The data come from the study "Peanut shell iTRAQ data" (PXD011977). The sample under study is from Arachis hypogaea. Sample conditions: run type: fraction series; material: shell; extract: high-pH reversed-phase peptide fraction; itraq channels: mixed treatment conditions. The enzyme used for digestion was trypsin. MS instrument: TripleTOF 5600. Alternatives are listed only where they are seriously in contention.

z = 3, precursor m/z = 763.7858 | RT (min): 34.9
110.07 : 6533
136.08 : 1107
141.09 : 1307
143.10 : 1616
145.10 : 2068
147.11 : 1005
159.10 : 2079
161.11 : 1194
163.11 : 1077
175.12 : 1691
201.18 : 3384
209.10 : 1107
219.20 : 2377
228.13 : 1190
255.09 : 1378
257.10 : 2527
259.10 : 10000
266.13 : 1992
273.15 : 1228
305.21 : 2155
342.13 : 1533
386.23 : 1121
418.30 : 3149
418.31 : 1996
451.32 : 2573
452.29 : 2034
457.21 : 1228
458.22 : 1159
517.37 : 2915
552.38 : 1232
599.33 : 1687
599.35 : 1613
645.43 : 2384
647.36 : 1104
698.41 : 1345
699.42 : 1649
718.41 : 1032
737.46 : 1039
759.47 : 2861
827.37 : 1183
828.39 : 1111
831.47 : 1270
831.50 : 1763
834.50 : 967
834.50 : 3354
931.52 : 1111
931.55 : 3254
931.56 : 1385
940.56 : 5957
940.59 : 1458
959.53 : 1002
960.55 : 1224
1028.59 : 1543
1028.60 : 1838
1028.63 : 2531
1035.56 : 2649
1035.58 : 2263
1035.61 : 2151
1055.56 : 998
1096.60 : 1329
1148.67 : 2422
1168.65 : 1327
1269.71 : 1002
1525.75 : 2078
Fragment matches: 451.32: y1, 737.46: y4, 834.50: y5, 931.55: y6, 1028.60: y7, 418.30: b1, 517.37: b2, 645.43: b3, 759.47: b4, 1035.58: b6, 1148.67: b7, 305.21: intact tag
Sequences that fit:
* [iTRAQ8plex]-LVQNFELLPPPGQTK[iTRAQ8plex]: almost certain, 99%
Theoretical neutral mass: 2288.3354 Da
Protein: Trans-cinnamate 4-monooxygenase (Ahy_B07g087320, A0A444YBS5)
Species: Arachis hypogaea
Precursor neutral mass: 2288.336 Da